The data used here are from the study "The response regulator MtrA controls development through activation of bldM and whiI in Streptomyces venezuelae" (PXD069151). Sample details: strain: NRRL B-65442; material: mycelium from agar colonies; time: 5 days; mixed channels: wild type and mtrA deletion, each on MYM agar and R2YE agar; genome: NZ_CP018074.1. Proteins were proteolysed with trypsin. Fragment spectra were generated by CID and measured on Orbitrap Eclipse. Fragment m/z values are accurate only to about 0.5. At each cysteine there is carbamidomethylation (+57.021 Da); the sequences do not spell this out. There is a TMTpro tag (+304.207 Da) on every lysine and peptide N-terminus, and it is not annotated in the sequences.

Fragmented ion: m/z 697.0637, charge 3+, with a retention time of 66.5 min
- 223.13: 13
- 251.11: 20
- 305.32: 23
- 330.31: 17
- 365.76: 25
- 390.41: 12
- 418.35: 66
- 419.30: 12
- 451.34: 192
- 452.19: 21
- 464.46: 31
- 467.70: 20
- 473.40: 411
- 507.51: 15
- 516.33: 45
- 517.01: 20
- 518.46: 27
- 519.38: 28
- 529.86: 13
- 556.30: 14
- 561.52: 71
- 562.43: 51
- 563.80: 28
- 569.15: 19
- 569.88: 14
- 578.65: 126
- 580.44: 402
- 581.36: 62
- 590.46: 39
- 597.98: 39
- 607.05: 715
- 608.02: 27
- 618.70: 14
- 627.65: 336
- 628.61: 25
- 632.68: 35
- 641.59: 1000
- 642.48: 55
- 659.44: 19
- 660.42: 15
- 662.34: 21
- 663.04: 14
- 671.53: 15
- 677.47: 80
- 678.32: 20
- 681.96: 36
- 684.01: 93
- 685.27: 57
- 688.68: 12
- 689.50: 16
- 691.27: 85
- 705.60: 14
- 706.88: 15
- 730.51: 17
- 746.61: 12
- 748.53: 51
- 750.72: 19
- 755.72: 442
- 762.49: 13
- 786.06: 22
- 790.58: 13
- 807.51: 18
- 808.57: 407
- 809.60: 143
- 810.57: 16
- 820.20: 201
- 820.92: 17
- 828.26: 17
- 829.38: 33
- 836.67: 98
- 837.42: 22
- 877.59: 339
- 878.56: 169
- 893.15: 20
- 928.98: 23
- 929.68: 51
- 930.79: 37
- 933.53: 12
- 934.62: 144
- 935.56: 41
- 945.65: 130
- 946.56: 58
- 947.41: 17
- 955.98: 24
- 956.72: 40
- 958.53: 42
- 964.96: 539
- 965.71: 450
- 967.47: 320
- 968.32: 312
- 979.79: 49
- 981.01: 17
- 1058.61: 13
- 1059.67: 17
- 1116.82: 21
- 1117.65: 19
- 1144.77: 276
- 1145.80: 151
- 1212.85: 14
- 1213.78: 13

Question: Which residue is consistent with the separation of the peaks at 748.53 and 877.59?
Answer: A residue mass of 129.04, that of glutamate (E), matches the observed gap of 129.06.

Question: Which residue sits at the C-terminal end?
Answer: Lysine, written K.

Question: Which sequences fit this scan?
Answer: ITASAEGPLHLDEK - 99%

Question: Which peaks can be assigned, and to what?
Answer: 641.59: b10(2+); 607.05: y8(2+); 755.72: b12(2+); 473.40: y5(2+); 808.57: y4; 580.44: y2; 877.59: b6; 1144.77: b9; 820.20: b13(2+); 451.34: y1; 878.56: b6 13C; 1145.80: b9 13C; 934.62: b7; 809.60: y4 13C; 945.65: y5; 578.65: y7(2+); 836.67: y13(2+); 691.27: precursor-18(3+); 418.35: b1; 581.36: y2 13C; 946.56: y5 13C; 748.53: b5; 516.33: b8(2+); 935.56: b7 13C; 597.98: y8-18(2+); 590.46: b3; 519.38: b2; 786.06: y12(2+); 452.19: y1 13C; 419.30: b1 13C

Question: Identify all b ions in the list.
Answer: b1, b2, b3, b5, b6, b7, b8, b9, b10, b12 and b13.

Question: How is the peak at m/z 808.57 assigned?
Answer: At m/z 808.57: y4, corresponding to the last 4 residues (LDEK), charge 1+.